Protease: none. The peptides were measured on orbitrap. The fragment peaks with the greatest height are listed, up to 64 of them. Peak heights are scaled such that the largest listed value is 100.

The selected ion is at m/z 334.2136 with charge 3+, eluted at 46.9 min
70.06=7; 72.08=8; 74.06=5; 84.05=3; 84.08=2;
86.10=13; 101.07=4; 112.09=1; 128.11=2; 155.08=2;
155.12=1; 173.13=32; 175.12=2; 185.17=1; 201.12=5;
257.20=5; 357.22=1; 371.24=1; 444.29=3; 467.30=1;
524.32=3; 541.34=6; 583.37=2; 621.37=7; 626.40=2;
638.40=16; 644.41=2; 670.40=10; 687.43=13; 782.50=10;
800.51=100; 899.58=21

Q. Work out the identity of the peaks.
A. y7 800.51 | a2 173.13 | y8 899.58 | b6-18 638.40 | L/I immonium 86.10 | y6 687.43 | y6-17 670.40 | y7-18 782.50 | V immonium 72.08 | a1 74.06 | b2 201.12 | y4 444.29 | y1 175.12 | y5-17 583.37 | R-17 immonium 112.09 | internal ISR 357.22

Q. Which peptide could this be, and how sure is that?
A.
- TVISRVIGR	99%

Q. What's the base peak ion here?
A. m/z 800.51 is due to y7, that is, the last 7 residues (ISRVIGR), charge 1+.

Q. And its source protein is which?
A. Ankyrin repeat domain-containing protein 17 (ANKRD17, O75179), residues 1735 to 1743.